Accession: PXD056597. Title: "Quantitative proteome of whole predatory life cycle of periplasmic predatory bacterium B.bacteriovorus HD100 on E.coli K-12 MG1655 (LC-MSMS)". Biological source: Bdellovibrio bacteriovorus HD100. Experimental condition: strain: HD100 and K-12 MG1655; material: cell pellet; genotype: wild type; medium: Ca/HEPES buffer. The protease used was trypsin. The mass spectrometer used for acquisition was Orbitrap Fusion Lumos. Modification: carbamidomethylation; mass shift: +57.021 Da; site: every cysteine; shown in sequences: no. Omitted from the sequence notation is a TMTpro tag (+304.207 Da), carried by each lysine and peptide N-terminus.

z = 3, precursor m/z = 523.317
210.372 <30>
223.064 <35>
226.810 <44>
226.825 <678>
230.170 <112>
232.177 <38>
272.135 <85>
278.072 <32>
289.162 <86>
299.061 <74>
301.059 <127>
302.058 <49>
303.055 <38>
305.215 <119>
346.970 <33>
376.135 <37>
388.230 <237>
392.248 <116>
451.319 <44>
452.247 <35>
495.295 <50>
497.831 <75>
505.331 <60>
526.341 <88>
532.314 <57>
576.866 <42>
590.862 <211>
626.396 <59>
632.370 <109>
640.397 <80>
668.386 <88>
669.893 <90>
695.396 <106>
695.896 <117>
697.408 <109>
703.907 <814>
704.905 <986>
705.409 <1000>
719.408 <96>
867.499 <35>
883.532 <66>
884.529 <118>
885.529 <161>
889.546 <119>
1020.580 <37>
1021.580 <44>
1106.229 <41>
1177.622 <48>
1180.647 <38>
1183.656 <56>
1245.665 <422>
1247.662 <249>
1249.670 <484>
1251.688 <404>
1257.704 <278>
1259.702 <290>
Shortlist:
- SLGKGEVGGR (0.45)
- SIGKGEVGGR (0.45)
The sequence fits with Ile and with Leu.
Precursor neutral mass: 1566.929 Da
Peak assignments (first sequence): 388.23 y4; 590.86 b6 2+; 305.22 intact tag; 392.25 b1; 526.34 b5 2+; 289.16 y3; 272.14 y3-NH3; 640.40 b7 2+; 497.83 b4 2+; 505.33 b2; 532.31 y8 2+